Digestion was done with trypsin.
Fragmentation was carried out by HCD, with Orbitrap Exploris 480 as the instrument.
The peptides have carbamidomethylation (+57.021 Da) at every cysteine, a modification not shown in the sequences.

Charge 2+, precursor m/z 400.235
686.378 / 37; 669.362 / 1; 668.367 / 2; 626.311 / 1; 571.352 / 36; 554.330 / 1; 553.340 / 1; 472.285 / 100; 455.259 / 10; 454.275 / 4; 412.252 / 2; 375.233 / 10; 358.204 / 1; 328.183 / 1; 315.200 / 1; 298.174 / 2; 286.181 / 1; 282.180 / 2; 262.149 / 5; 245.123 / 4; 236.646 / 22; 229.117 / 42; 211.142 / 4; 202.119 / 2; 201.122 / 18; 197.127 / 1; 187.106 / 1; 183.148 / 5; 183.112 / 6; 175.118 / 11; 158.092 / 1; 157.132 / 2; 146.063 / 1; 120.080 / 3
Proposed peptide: IDVPLSR
Probability correct: 99%
Mods: none; Calculated monoisotopic mass: 798.4600 Da; Bond coverage: 6 of 6; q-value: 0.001; Observed mass: 798.455 Da
Interpreted peaks: 175.118 is y1 | 262.149 is y2 | 375.233 is y3 | 472.285 is y4 | 236.646 is y4²⁺ | 571.352 is y5 | 286.181 is y5²⁺ | 686.378 is y6 | 229.117 is b2 | 328.183 is b3 | 158.092 is y1-NH3 | 245.123 is y2-NH3 | 358.204 is y3-NH3 | 454.275 is y4-H2O | 455.259 is y4-NH3 | 553.340 is y5-H2O | 554.330 is y5-NH3 | 668.367 is y6-H2O | 201.122 is a2 | 183.148 is internal-PL-CO | 197.127 is internal-VP | 211.142 is internal-PL | 298.174 is internal-PLS